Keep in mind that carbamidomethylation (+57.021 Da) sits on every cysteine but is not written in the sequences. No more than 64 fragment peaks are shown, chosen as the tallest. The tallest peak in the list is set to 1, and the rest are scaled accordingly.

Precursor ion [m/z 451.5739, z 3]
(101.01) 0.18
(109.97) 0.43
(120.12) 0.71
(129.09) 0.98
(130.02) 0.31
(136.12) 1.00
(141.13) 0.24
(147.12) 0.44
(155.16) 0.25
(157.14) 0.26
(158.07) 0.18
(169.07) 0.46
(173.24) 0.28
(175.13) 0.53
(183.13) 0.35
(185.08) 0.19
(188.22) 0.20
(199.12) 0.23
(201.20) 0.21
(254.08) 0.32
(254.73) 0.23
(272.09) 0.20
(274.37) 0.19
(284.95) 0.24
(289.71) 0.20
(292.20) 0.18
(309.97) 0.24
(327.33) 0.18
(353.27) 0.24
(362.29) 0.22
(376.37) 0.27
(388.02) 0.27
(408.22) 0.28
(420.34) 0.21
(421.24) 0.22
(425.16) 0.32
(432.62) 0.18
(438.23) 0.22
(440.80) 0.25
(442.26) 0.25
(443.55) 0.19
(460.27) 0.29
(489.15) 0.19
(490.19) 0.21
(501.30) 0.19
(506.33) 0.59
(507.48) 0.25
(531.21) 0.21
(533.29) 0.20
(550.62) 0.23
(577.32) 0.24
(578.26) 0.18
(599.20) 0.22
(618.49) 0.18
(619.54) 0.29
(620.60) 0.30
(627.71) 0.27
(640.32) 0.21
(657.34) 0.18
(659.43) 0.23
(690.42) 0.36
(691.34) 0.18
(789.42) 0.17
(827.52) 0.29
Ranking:
1. VGPGSQHALPYAR (99%)
PTMs: none
Calculated mass: 1351.6997 Da
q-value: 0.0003
Taxon: Toxoplasma gondii
Fragment assignments:
ion	m/z
imm(H)	109.97
a(2)	129.09
imm(Y)	136.12
b(2)	157.14
y(1)	175.13
b(3) or y(4)^2	254.08
y(4)	506.33
y(4) isotope	507.48
y(10)^2	550.62
y(5)	619.54
y(6)	690.42
y(6) isotope	691.34
y(7)	827.52

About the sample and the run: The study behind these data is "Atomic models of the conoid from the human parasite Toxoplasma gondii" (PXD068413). Species sampled: Toxoplasma gondii. Protein digestion was performed with trypsin. Instrument: Orbitrap Eclipse. The fragment scans are low resolution (about ±0.5 m/z).